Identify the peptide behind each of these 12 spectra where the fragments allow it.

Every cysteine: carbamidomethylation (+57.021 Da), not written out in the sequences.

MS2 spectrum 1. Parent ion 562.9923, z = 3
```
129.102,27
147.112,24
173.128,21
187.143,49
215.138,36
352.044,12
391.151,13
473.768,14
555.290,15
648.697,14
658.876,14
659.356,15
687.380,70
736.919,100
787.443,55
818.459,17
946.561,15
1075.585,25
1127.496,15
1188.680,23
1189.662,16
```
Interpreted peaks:
147.112 → y(1) +K
818.459 → y(7)
946.561 → y(8) +K
1075.585 → y(9) +E
1188.680 → y(10) +L
658.876 → y(11)^2 +Q
687.380 → y(12)^2 +G
736.919 → y(13)^2 +V
787.443 → y(14)^2 +T
215.138 → b(2) +LT
129.102 → y(1)-H2O
187.143 → a(2)
Matches:
1. LTVGQLEKTELSQIK, 99%
Matched intensity: 77%
Measured neutral mass: 1685.955 Da

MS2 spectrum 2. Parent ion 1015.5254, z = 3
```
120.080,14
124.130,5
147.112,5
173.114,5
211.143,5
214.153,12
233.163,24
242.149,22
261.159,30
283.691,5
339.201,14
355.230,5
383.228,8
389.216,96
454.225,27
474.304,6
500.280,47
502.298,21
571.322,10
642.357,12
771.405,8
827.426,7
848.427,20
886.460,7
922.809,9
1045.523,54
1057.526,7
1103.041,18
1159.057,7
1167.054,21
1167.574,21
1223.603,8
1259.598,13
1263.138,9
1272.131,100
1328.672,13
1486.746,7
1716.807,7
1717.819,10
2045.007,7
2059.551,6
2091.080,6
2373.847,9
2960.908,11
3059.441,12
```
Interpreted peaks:
147.112 → y(1) +K
500.280 → y(6)
571.322 → y(7) +A
642.357 → y(8) +A
771.405 → y(9) +E
1259.598 → y(14)
1486.746 → y(16) +NL
1716.807 → y(18) +TE
1045.523 → y(21)^2 +PYL
1103.041 → y(22)^2 +D
1167.054 → y(23)^2 +Q
1223.603 → y(24)^2 +I
1272.131 → y(25)^2 +P
1328.672 → y(26)^2 +L
261.159 → b(2) +FL
389.216 → b(3) +Q
502.298 → b(4) +L
1263.138 → y(25)-H2O^2
233.163 → a(2)
474.304 → a(4)
211.143 → LP internal
214.153 → LQ-CO internal
242.149 → LQ internal
339.201 → QLP internal
355.230 → LQL internal
454.225 → PIQD internal
120.080 → immonium F
1717.819 → y(18) iso1
Matches:
1. FLQLPIQDPYLTENLSSDKAEAAPGGAAK, 99%
Matched intensity: 80%
Measured neutral mass: 3043.554 Da

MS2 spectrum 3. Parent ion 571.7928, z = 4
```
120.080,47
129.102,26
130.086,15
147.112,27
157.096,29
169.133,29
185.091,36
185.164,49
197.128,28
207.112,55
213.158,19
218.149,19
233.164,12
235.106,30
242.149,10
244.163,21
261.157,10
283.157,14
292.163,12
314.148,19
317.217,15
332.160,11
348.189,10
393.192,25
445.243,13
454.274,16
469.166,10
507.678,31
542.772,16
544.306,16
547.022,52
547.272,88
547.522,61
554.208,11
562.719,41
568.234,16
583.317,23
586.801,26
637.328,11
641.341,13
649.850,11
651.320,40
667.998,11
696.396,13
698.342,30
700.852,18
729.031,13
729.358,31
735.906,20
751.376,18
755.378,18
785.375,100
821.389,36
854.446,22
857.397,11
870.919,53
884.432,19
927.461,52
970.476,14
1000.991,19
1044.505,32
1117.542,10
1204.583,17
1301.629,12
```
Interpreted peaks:
147.112 → y(1) +K
218.149 → y(2) +A
317.217 → y(3) +V
454.274 → y(4) +H
583.317 → y(5) +E
292.163 → y(5)^2
698.342 → y(6) +D
785.375 → y(7) +S
393.192 → y(7)^2
821.389 → y(14)^2
870.919 → y(15)^2 +V
927.461 → y(16)^2 +L
1000.991 → y(17)^2 +F
1044.505 → y(18)^2 +S
729.031 → y(19)^3 +P
547.022 → y(19)^4
197.128 → b(2) +VP
544.306 → b(5) +SFL
700.852 → b(12)^2
129.102 → y(1)-H2O
130.086 → y(1)-NH3
283.157 → y(5)-H2O^2
169.133 → a(2)
157.096 → PS-CO internal
185.091 → PS internal
185.164 → LV-CO internal
207.112 → SF-CO internal
213.158 → LV internal
233.164 → FL-CO internal
235.106 → SF internal
261.157 → FL internal
314.148 → PSF-H2O internal
332.160 → PSF internal
348.189 → SFL internal
445.243 → PSFL internal
469.166 → SDEH internal
120.080 → immonium F
547.272 → y(19)^4 iso1
547.522 → y(19)^4 iso2
Matches:
1. VPSFLVIRDDEEVSDEHVAK, 99%
Matched intensity: 72%
Measured neutral mass: 2283.142 Da

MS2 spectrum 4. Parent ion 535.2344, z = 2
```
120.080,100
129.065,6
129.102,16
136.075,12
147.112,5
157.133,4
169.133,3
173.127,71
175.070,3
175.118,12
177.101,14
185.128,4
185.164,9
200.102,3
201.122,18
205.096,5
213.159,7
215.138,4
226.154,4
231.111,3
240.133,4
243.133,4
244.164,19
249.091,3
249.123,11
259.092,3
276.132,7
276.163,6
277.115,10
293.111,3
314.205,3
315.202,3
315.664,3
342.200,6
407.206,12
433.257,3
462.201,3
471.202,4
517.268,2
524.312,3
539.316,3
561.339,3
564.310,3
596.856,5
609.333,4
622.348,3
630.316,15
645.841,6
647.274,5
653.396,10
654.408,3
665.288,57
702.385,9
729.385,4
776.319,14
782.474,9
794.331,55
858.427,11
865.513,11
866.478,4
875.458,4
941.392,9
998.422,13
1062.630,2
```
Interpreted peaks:
175.118 → y(1) +R
276.163 → y(2) +T
407.206 → y(3) +M
665.288 → y(5) +EE
794.331 → y(6) +E
941.392 → y(7) +F
471.202 → y(7)^2
998.422 → y(8) +G
129.065 → b(2) +AG
276.132 → b(3) +F
647.274 → y(5)-H2O
776.319 → y(6)-H2O
462.201 → y(7)-H2O^2
177.101 → GF-CO internal
205.096 → GF internal
249.123 → FE-CO internal
259.092 → EE internal
277.115 → FE internal
120.080 → immonium F
Matches:
1. AGFEEEMTR, 99%
Matched intensity: 51%
Measured neutral mass: 1068.454 Da

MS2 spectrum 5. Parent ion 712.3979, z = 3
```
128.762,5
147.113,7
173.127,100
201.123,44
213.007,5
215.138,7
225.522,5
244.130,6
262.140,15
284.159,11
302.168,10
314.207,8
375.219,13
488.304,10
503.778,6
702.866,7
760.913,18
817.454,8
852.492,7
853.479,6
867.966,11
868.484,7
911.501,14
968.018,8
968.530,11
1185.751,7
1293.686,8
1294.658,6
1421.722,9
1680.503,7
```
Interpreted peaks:
147.113 → y(1) +K
262.140 → y(2) +D
375.219 → y(3) +L
488.304 → y(4) +I
852.492 → y(7) +HNI
1293.686 → y(11)
1421.722 → y(12) +Q
760.913 → y(13)^2 +V
817.454 → y(14)^2 +L
867.966 → y(15)^2 +T
911.501 → y(16)^2 +S
968.018 → y(17)^2 +L
201.123 → b(2) +SI
314.207 → b(3) +L
244.130 → y(2)-H2O
702.866 → y(12)-NH3^2
173.127 → a(2)
215.138 → TL internal
284.159 → LST-H2O internal
302.168 → LST internal
Matches:
1. SILSTLVQAQNQHNIILDK, 99%
Matched intensity: 83%
Measured neutral mass: 2134.172 Da

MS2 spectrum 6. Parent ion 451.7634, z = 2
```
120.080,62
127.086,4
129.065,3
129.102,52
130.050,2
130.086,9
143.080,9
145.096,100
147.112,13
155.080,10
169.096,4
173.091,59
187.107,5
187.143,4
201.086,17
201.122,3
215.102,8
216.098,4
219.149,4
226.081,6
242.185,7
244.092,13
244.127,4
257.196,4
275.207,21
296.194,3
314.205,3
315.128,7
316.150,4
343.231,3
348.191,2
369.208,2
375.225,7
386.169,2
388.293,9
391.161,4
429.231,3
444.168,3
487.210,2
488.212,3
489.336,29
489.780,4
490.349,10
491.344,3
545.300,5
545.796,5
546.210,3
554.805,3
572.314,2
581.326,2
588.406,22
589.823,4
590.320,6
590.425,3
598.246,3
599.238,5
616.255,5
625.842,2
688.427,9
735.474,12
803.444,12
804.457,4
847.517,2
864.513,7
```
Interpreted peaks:
147.112 → y(1) +K
375.225 → y(3) +VE
688.427 → y(6) +SLI
803.444 → y(7) +D
215.102 → b(2) +VD
129.102 → y(1)-H2O
130.086 → y(1)-NH3
187.107 → a(2)
Matches:
1. VDSLIVEK, 70%
2. VITDVLDK, 10%
3. something unlisted, 20%
Measured neutral mass: 901.512 Da

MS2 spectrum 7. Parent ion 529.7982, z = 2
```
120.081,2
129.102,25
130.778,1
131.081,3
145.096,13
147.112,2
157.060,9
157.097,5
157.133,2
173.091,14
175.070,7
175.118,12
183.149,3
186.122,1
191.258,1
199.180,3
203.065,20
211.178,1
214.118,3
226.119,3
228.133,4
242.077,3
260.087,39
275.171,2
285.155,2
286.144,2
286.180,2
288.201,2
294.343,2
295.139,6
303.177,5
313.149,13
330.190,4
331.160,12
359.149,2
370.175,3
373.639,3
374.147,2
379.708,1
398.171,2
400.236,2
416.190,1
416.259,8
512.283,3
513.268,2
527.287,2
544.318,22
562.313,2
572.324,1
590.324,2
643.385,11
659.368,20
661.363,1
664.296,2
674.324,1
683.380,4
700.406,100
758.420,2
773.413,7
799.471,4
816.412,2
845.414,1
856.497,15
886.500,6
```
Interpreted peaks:
147.112 → y(1) +K
275.171 → y(2) +Q
562.313 → y(5) +SSL
659.368 → y(6) +P
330.190 → y(6)^2
773.413 → y(7) +N
886.500 → y(8) +L
173.091 → b(2) +TA
286.180 → b(3) +L
129.102 → y(1)-H2O
145.096 → a(2)
513.268 → PSSLQ internal
Matches:
1. TALNPSSLQK, 98%
Matched intensity: 21%
Measured neutral mass: 1057.582 Da

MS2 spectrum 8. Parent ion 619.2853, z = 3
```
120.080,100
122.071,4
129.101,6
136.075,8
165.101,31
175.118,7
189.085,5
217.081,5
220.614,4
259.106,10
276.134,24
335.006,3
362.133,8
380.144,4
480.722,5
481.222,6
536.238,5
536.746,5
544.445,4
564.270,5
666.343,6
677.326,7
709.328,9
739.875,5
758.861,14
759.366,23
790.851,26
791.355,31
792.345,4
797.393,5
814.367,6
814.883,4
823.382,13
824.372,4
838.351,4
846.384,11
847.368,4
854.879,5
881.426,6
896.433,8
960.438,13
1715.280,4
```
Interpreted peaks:
175.118 → y(1) +R
823.382 → y(6)
960.438 → y(7) +H
480.722 → y(7)^2
709.328 → y(11)^2
790.851 → y(12)^2 +Y
854.879 → y(13)^2 +Q
276.134 → b(2) +FQ
896.433 → y(7)-CH4SO
536.238 → y(8)-NH3^2
758.861 → y(12)-CH4SO^2
846.384 → y(13)-NH3^2
259.106 → b(2)-NH3
189.085 → SE-CO internal
217.081 → SE internal
362.133 → YSE-H2O internal
380.144 → YSE internal
120.080 → immonium F
136.075 → immonium Y
759.366 → y(12)-CH4SO^2 iso1
791.355 → y(12)^2 iso1
Matches:
1. FQYSELQHCEVM(+15.99)LR, 90%
Matched intensity: 72%
Measured neutral mass: 1854.834 Da

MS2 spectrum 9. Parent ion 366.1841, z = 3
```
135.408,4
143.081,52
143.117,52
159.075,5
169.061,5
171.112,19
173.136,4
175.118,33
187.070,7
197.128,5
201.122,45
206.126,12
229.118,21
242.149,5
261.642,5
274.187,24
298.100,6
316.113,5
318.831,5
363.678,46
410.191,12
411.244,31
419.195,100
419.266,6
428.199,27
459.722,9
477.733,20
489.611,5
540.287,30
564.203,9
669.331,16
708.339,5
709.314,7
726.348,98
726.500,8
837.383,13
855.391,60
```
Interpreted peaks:
175.118 → y(1) +R
274.187 → y(2) +V
411.244 → y(3) +H
206.126 → y(3)^2
540.287 → y(4) +E
669.331 → y(5) +E
726.348 → y(6) +G
363.678 → y(6)^2
855.391 → y(7) +E
428.199 → y(7)^2
477.733 → y(8)^2 +V
143.081 → b(2) +AA
242.149 → b(3) +V
261.642 → y(4)-H2O^2
708.339 → y(6)-H2O
837.383 → y(7)-H2O
419.195 → y(7)-H2O^2
143.117 → AV-CO internal
159.075 → EG-CO internal
169.061 → EG-H2O internal
171.112 → AV internal
187.070 → EG internal
201.122 → VE-CO internal
229.118 → VE internal
298.100 → EGE-H2O internal
316.113 → EGE internal
Matches:
1. AAVEGEEHVR, 99%
Matched intensity: 91%
Measured neutral mass: 1095.530 Da

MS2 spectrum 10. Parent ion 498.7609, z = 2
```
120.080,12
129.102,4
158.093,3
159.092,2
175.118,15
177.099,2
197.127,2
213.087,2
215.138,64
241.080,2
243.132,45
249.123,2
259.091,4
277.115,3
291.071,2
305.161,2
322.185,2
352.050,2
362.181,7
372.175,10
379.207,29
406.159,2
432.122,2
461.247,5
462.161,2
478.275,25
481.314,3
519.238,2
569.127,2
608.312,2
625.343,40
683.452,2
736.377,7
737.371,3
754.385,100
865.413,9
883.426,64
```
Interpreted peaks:
175.118 → y(1) +R
322.185 → y(2) +F
379.207 → y(3) +G
478.275 → y(4) +V
625.343 → y(5) +F
754.385 → y(6) +E
883.426 → y(7) +E
243.132 → b(2) +IE
372.175 → b(3) +E
519.238 → b(4) +F
158.093 → y(1)-NH3
305.161 → y(2)-NH3
362.181 → y(3)-NH3
461.247 → y(4)-NH3
608.312 → y(5)-NH3
736.377 → y(6)-H2O
865.413 → y(7)-H2O
215.138 → a(2)
241.080 → EE-H2O internal
249.123 → EF-CO internal
259.091 → EE internal
277.115 → EF internal
406.159 → EEF internal
120.080 → immonium F
Matches:
1. IEEFVGFR, 99%
Matched intensity: 94%
Measured neutral mass: 995.507 Da

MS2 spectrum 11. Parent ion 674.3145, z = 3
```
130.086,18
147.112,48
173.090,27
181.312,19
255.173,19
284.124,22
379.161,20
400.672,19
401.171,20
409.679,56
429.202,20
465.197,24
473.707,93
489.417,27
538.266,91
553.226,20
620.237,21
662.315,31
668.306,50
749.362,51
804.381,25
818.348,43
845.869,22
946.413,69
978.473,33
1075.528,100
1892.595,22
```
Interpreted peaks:
147.112 → y(1) +K
749.362 → y(7)
978.473 → y(9) +TQ
1075.528 → y(10) +P
538.266 → y(10)^2
173.090 → b(2) +AT
553.226 → b(5) +EHN
818.348 → b(7) +HQ
409.679 → b(7)^2
946.413 → b(8) +Q
473.707 → b(8)^2
845.869 → b(15)^2
130.086 → y(1)-NH3
284.124 → b(3)-H2O
400.672 → b(7)-H2O^2
401.171 → b(7)-NH3^2
465.197 → b(8)-NH3^2
668.306 → prec-H2O^3
Matches:
1. ATEHNHQQPTQSSDELAK, 90%
Matched intensity: 80%
Measured neutral mass: 2019.922 Da

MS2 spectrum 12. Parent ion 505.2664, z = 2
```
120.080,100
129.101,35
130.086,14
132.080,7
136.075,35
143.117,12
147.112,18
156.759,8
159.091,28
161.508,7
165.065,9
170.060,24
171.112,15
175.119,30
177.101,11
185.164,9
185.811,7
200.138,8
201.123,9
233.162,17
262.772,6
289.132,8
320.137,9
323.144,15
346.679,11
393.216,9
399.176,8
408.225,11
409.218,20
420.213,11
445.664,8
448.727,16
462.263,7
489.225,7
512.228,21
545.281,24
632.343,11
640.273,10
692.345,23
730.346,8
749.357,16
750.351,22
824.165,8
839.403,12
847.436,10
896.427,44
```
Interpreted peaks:
147.112 → y(1) +K
408.225 → y(3) +NF
545.281 → y(4) +H
692.345 → y(5) +F
346.679 → y(5)^2
839.403 → y(6) +F
420.213 → y(6)^2
896.427 → y(7) +G
448.727 → y(7)^2
171.112 → b(2) +IG
129.101 → y(1)-H2O
130.086 → y(1)-NH3
143.117 → a(2)
399.176 → FHN internal
489.225 → GFFH internal
120.080 → immonium F
Matches:
1. IGFFHNFK, 99%
Matched intensity: 48%
Measured neutral mass: 1008.518 Da

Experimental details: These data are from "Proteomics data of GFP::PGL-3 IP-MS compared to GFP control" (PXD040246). Origin (species): Caenorhabditis elegans. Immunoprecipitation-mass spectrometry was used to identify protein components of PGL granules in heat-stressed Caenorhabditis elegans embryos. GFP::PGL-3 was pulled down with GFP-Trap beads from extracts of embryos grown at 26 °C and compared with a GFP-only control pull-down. Conditions of this sample: material: embryos; treatment: heat stress (26 °C); extract: GFP-Trap immunoprecipitation. Proteolysis: trypsin. Mass spectrometer: Orbitrap Exploris 480. Fragmentation method: HCD.